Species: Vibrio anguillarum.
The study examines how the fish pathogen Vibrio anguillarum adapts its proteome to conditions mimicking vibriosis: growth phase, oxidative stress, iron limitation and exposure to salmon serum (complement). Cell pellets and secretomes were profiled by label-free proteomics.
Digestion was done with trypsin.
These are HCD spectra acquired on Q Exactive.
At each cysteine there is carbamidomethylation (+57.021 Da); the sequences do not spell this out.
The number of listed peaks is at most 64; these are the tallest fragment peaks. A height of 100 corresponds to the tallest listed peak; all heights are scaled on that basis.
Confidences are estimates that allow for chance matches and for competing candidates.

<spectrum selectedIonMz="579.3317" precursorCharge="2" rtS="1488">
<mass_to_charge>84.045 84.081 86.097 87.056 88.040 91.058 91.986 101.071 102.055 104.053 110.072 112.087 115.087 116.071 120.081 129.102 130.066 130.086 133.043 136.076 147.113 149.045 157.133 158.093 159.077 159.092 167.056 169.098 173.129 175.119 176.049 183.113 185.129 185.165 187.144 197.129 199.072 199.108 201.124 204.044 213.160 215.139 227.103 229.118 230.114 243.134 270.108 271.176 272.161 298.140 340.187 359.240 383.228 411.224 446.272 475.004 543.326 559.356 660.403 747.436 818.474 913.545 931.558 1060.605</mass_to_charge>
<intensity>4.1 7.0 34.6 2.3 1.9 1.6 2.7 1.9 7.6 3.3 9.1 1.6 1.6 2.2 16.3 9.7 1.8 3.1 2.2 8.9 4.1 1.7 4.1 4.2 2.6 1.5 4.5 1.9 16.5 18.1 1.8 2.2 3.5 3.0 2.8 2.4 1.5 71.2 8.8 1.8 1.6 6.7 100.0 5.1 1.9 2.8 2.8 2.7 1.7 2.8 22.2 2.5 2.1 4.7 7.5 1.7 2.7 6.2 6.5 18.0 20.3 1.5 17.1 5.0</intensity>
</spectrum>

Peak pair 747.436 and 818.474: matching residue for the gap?
Gap: 71.038 | Match: alanine (A) | Residue mass: 71.037

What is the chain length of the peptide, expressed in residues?
It contains 11 residues.

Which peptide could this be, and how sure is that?
PELASTISALR - 0.99

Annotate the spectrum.
y_1 = 175.119 | y_3 = 359.240 | y_4 = 446.272 | y_5 = 559.356 | y_6 = 660.403 | y_7 = 747.436 | y_8 = 818.474 | y_9 = 931.558 | y_10 = 1060.605 | b_2 = 227.103 | b_3 = 340.187 | b_4 = 411.224 | y_1-NH3 = 158.093 | y_2-NH3 = 271.176 | y_9-H2O = 913.545 | a_2 = 199.108 | a_4 = 383.228 | internal LA-CO = 157.133 | internal AS = 159.077 | internal IS-CO = 173.129 | internal IS-H2O = 183.113 | internal LA = 185.129 | internal TI-CO = 187.144 | internal TI-H2O = 197.129 | internal IS = 201.124 | internal TI = 215.139 | internal EL = 243.134 | internal LAS = 272.161 | imm. E-H2O = 84.045 | imm. L/I = 86.097 | imm. E = 102.055 | imm. R-NH3 = 112.087

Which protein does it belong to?
DegT/DnrJ/EryC1/StrS family aminotransferase (PL14_07270, A0ABD4QTQ0), residues 209 to 219; the same sequence is also encoded elsewhere (other genes: 3).

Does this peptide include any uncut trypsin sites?
Missed sites: 0.